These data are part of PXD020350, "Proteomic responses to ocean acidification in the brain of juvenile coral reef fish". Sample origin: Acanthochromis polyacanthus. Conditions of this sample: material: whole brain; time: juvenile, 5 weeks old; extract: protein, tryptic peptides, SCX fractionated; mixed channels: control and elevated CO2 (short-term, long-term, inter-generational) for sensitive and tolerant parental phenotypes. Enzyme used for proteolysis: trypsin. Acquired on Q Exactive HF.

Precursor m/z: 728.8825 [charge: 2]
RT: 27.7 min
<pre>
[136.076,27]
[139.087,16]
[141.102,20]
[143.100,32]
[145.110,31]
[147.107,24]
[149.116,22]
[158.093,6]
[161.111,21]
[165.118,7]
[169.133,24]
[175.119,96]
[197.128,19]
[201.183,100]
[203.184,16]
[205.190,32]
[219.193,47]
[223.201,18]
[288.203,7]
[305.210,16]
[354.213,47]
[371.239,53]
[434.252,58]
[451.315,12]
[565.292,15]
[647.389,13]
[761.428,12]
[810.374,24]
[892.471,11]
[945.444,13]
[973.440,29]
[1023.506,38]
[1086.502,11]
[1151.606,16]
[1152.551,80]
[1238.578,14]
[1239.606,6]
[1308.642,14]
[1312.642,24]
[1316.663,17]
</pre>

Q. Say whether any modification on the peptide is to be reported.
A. Yes, the peptide has an iTRAQ 8-plex tag on the N-terminus.

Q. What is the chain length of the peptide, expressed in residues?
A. Residues: 9.

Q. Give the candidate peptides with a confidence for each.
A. (itraq8)-EMMNYIPVR
P(correct): 99%

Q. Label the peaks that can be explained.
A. 136.076: imm Y | 158.093: y1-17 | 175.119: y1 | 305.210: intact tag | 354.213: y3-17 | 371.239: y3 | 434.252: b1 | 565.292: b2 | 647.389: y5 | 761.428: y6 | 810.374: b4 | 892.471: y7 | 945.444: a5 | 973.440: b5 | 1023.506: y8

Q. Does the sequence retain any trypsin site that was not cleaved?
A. There are none.

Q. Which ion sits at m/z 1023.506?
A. The ion y8 gives the peak at m/z 1023.506; it corresponds to the last 8 residues (MMNYIPVR), charge 1+.